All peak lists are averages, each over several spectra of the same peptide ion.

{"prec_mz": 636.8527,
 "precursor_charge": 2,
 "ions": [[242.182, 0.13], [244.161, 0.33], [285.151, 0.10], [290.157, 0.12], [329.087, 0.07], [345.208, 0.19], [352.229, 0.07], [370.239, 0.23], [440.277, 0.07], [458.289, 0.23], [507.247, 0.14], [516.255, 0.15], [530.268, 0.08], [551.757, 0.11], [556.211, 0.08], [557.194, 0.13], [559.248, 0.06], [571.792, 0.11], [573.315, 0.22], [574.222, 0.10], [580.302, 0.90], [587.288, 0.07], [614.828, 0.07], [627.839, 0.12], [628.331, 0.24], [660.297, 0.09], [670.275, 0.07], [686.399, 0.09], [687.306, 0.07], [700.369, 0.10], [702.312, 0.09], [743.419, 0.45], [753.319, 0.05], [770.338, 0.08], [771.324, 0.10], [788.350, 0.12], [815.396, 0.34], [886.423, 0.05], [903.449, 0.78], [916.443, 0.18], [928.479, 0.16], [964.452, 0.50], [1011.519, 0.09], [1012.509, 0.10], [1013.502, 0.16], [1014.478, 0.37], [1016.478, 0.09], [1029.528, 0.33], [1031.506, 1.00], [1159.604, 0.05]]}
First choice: IKQC(+57.02)GLDITPK, 99%
Intensity explained: 76%
Protein's organism: Zea mays
Residues whose order the peaks leave open: P10-K11
Annotated peaks: b2 (242.182), y2 (244.161), y3 (345.208), b3-H2O (352.229), b3 (370.239), y4-H2O (440.277), y4 (458.289), y9-H2O²⁺ (507.247), y9²⁺ (516.255), b4 (530.268), y10-NH3²⁺ (571.792), y5 (573.315), y10²⁺ (580.302), b5 (587.288), precursor-H2O²⁺ (627.839), precursor-NH3²⁺ (628.331), y6 (686.399), b6 (700.369), y7 (743.419), b7 (815.396), y8-NH3 (886.423), y8 (903.449), b8 (928.479), b9-H2O (1011.519), b9-H2O+i (1012.509), y9-H2O (1013.502), y9-NH3 (1014.478), b9 (1029.528), y9 (1031.506), y10 (1159.604)

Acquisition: This sample is of Zea mays origin. Fragmentation: CID.